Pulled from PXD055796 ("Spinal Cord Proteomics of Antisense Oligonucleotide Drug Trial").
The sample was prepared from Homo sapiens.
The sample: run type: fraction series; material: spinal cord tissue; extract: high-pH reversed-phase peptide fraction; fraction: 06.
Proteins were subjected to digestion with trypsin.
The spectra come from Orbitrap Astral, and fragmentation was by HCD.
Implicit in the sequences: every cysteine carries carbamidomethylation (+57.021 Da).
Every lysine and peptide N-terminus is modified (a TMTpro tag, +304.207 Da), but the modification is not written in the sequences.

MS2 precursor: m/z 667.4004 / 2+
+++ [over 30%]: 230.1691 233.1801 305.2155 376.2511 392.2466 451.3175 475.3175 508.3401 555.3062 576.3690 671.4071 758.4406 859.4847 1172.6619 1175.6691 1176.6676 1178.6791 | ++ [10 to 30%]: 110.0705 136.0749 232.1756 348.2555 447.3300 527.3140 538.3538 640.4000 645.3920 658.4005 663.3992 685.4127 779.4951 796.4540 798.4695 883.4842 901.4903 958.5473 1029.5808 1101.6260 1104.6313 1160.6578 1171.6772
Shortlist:
1) AVTSYGK - firm, 99%
Modifications: only the fixed ones | Chemical formula: C48[13C]14H102N10[15N]4O17 | Calculated monoisotopic mass: 1332.7898 Da | Mass error: -2.7 ppm | Share of listed intensity explained: 48% | Backbone bonds with an ion: 6 of 6 | Protein: Nidogen-1 (NID1, P14543) | Residues: 1155-1161 | Organism: Homo sapiens | Measured neutral mass: 1332.786 Da | Cleavage: one end was not made by the enzyme
Assignments: 451.3175: y1, 508.3401: y2, 671.4071: y3, 758.4406: y4, 859.4847: y5, 958.5473: y6, 376.2511: b1, 475.3175: b2, 576.3690: b3, 663.3992: b4, 883.4842: b6, 645.3920: b4-H2O, 348.2555: a1, 447.3300: a2, 658.4005: parent-H2O^2, 136.0749: immonium Y, 305.2155: cleaved tag